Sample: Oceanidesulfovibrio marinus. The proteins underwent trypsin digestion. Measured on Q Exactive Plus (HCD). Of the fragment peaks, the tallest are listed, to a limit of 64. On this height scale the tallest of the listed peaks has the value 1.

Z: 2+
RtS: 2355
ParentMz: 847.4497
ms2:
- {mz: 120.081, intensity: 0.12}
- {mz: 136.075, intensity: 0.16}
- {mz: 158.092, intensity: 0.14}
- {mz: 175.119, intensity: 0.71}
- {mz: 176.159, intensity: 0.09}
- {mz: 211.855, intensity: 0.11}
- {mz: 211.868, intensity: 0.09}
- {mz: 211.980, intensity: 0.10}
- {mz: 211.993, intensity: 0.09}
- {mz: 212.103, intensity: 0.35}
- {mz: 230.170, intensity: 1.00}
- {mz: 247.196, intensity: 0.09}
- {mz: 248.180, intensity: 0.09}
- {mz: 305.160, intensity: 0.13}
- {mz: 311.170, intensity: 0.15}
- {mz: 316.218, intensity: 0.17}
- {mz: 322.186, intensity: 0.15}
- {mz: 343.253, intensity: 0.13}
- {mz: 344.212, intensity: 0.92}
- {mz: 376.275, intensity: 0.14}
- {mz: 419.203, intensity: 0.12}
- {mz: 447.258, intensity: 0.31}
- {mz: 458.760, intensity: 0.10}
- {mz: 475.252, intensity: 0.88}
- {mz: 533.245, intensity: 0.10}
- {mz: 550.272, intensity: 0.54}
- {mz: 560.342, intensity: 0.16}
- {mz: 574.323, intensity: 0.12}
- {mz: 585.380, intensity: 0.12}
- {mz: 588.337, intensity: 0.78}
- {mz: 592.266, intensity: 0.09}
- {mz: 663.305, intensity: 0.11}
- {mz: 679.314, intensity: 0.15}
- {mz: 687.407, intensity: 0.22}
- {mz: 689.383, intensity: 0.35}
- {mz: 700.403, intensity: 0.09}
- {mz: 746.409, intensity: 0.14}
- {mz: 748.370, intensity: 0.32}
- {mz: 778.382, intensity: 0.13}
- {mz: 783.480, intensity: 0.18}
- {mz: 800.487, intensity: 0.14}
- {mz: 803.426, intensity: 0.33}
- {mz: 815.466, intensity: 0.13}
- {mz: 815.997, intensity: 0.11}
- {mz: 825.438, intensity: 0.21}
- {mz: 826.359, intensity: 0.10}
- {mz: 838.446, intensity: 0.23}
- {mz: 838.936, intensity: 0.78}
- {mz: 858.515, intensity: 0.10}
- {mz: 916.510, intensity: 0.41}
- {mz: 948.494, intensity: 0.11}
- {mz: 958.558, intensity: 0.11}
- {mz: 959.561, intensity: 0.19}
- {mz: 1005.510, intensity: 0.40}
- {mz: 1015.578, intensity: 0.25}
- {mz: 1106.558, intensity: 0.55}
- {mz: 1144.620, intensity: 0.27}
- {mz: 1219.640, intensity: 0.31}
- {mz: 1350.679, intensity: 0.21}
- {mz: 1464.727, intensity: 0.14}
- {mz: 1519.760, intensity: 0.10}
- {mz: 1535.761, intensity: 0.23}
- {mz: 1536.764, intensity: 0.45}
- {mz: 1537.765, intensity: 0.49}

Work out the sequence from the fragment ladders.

The uncharged mass of the precursor at m/z 847.4497 (2+) is 1692.885 Da.

The y series is read from the C-terminus and starts from water plus a proton (19.018):
y1 175.119: +156.101 = R
y2 322.186: +147.067 = F
y4 550.272: +228.086 = a gap that fits M + P, or N + N (order open)
y5 679.314: +129.042 = E
y6 778.382: +99.068 = V
y8 948.494: +170.112 = a gap that fits A + V, or G + L/I (order open)
y9 1005.510: +57.016 = G
y10 1106.558: +101.048 = T
y11 1219.640: +113.082 = L/I
y12 1350.679: +131.039 = M
Subtracting the last y ion from MH+: 343.21 = N with the terminal +229.16

The b series goes from the N-terminus, and its starting value is a proton (1.007):
b1 344.212: +343.205 = N with the terminal +229.16
b2 475.252: +131.040 = M
b3 588.337: +113.085 = L/I
b4 689.383: +101.046 = T
b5 746.409: +57.026 = G
b6 803.426: +57.017 = G
b7 916.510: +113.084 = L/I
b8 1015.578: +99.068 = V
b9 1144.620: +129.042 = E
b? 1519.760: +375.140 = a gap that this step does not resolve
From the final b ion to the whole peptide (MH+ minus water): 156.12 = R

Partial sequence: [+229.1629]-NMLTGGLVE<228.086>FR. Any L could be I.

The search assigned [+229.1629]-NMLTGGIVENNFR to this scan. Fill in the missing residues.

NN accounts for the 228.086 gap (calc. 228.086).
Total: 1692.882 Da calculated, 1692.885 Da from the precursor.

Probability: 99%
Interpreted peaks: 120.081 imm(F); 158.092 y1-NH3; 175.119 y1; 230.170 whole tag; 305.160 y2-NH3; 316.218 a1; 322.186 y2; 344.212 b1; 419.203 y3-NH3; 447.258 a2; 475.252 b2; 533.245 y4-NH3; 550.272 y4; 560.342 a3; 588.337 b3; 679.314 y5; 689.383 b4; 746.409 b5; 778.382 y6; 803.426 b6; 838.446 precursor-H2O(2+); 838.936 precursor-NH3(2+); 916.510 b7; 948.494 y8; 1005.510 y9; 1015.578 b8; 1106.558 y10; 1144.620 b9; 1219.640 y11; 1350.679 y12; 1519.760 b12